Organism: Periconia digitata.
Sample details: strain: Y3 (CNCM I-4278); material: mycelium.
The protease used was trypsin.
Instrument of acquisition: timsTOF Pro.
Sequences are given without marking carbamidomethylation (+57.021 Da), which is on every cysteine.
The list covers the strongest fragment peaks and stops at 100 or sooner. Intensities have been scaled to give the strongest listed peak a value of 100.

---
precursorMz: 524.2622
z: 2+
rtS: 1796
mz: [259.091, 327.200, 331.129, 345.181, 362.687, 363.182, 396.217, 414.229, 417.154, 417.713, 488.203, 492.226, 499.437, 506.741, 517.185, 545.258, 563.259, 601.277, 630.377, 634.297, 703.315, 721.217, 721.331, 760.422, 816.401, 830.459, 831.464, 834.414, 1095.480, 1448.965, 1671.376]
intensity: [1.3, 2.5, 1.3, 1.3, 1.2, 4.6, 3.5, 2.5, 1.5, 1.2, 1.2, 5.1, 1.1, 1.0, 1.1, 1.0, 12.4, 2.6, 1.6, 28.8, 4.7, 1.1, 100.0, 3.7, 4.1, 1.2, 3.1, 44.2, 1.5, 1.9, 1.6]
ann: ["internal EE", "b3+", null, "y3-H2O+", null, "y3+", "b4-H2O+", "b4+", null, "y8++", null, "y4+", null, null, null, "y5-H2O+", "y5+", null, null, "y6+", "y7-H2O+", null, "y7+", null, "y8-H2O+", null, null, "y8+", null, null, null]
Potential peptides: {"[Carbamyl]-GLLSAAEESK": "fairly confident"}
Calculated mass: 1046.5244 Da
Precursor mass error: -13.9 ppm
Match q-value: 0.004
Protein match: Uncharacterized protein (PDIGIT_LOCUS7175, A0A9W4UFV2)
Species: Periconia digitata
Residues whose order the peaks leave open: G1-L2, E8-K10